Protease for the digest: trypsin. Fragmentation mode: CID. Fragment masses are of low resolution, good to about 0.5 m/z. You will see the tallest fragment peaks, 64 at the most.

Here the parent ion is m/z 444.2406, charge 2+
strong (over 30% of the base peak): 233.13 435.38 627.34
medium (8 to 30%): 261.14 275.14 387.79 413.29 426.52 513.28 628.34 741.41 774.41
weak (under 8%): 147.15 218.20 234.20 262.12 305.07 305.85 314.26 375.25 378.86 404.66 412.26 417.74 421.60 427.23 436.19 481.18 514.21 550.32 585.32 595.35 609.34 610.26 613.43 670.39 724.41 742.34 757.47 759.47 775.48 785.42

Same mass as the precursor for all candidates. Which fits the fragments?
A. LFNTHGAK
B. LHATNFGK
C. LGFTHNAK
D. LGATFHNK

Which one? A, LFNTHGAK.

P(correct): 99%
Assigned peaks:
y1: 147.15
y2: 218.20
y3: 275.14
y4: 412.26
y5: 513.28
y6: 627.34
y6^2: 314.26
y7: 774.41
y7^2: 387.79
b2: 261.14
b5: 613.43
b6: 670.39
b7: 741.41
y6-18: 609.34
y7-18^2: 378.86
b5-18: 595.35
a2: 233.13
p-18^2: 435.38
y5 isotope: 514.21
y6 isotope: 628.34
b7 isotope: 742.34
y7 isotope: 775.48